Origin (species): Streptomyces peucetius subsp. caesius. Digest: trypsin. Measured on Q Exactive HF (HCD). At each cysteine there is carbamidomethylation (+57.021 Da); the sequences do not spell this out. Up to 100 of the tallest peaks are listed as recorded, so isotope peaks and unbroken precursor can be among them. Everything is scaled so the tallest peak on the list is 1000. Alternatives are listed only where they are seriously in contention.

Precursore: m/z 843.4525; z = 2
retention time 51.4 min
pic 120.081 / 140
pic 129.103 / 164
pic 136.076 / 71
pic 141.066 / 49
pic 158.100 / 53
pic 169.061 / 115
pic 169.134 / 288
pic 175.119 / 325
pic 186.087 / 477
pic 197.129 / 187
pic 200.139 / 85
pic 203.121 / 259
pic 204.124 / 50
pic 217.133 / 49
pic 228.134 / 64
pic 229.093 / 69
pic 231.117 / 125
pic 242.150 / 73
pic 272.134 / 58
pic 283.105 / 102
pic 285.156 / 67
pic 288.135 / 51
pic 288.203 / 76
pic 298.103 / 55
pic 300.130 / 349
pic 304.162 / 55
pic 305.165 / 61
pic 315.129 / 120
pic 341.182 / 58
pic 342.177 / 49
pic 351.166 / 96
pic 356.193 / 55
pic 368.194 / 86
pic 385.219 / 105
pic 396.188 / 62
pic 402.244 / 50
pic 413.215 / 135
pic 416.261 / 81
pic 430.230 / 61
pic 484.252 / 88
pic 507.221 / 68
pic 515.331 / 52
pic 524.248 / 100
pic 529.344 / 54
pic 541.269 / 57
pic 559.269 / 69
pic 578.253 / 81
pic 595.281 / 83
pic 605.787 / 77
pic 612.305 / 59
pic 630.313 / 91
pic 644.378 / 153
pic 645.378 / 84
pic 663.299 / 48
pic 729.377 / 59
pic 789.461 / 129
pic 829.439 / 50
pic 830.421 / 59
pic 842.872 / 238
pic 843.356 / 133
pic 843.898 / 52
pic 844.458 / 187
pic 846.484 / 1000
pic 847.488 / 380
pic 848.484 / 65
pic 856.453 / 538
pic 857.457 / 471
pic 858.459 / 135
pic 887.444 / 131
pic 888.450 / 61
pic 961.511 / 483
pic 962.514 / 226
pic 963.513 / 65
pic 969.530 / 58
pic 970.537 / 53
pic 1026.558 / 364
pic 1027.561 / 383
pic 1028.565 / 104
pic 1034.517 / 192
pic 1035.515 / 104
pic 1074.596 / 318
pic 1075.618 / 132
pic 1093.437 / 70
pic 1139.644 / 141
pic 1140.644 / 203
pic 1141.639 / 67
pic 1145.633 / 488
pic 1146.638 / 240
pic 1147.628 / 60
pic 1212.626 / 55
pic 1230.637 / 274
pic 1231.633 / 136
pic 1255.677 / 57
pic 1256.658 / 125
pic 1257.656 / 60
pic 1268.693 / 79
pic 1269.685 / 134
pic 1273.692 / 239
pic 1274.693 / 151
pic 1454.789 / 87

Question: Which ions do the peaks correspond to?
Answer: 136.076 (imm(Y)), 169.061 (b2-NH3), 175.119 (y1), 186.087 (b2), 200.139 (int NL-CO), 228.134 (int NL), 229.093 (int NN), 242.150 (int LQ), 272.134 (a3), 283.105 (b3-NH3), 288.203 (y2), 300.130 (b3), 342.177 (int NNL), 356.193 (int NLQ), 385.219 (a4), 396.188 (b4-NH3), 413.215 (b4), 416.261 (y3), 524.248 (b5-NH3), 529.344 (y4), 541.269 (b5), 595.281 (b6-NH3), 612.305 (b6), 789.461 (y6), 846.484 (y7), 847.488 (y7 M+1), 848.484 (y7 M+2), 961.511 (y8), 962.514 (y8 M+1), 963.513 (y8 M+2), 1074.596 (y9), 1145.633 (y10), 1146.638 (y10 M+1), 1255.677 (y11-H2O), 1256.658 (y11-NH3), 1257.656 (y11-NH3 M+1), 1273.692 (y11), 1274.693 (y11 M+1)

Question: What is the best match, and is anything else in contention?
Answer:
* ANNLQAIDGPYLQIR: 99%